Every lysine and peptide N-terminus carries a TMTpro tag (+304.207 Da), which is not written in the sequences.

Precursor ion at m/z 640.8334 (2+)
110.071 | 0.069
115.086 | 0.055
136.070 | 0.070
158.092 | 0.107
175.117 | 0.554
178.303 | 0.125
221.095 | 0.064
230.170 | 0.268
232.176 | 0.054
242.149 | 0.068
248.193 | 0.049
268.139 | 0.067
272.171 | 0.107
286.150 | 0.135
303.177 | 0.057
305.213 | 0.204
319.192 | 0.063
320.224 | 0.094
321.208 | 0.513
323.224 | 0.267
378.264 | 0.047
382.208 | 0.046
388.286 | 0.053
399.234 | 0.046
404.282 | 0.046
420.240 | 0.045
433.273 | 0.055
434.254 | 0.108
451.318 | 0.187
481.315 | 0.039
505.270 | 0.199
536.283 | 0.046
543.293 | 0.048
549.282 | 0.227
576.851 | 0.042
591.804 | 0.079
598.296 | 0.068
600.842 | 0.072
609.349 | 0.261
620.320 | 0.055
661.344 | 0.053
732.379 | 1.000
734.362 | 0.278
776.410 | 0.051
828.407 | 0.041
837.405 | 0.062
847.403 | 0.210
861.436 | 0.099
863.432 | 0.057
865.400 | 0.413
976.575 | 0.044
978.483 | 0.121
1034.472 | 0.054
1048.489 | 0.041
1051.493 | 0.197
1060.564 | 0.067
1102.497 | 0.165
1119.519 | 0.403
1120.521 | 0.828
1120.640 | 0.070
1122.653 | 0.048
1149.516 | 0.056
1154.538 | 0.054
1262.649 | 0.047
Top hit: EDAGGMIQR
Match probability: 99%
Chemical formula: C46[13C]7H90N14[15N]2O18S; Calculated monoisotopic mass: 1279.6515 Da; Error: +0.6 ppm; Protein's organism: Mus musculus; Stretches of unproven order: none
Peak labels:
- 158.092: y1-17
- 175.117: y1
- 286.150: y2-17
- 303.177: y2
- 305.213: whole tag
- 399.234: y3-17
- 434.254: b1
- 549.282: b2
- 620.320: b3
- 661.344: y6
- 732.379: y7
- 734.362: b5
- 837.405: a6
- 847.403: y8
- 865.400: b6
- 978.483: b7

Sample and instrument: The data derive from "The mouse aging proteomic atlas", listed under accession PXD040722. The biological source of the sample is Mus musculus. Proteomic atlas of aging across eight mouse tissues (aorta, brain, heart, kidney, liver, lung, gastrocnemius muscle, abdominal skin) from male mice aged 6, 15, 24 and 30 months, with 4 biological replicates per age. Whole-tissue lysates and, for five tissues, a low-soluble protein-enriched fraction were analysed with TMT16plex labelling, so each multiplexed run combines all ages. The sample: strain: C57BL/6J; genotype: wild type; mixed in run: ages 6, 15, 24 and 30 months. The digesting enzyme was trypsin. Instrument = Orbitrap Fusion Lumos.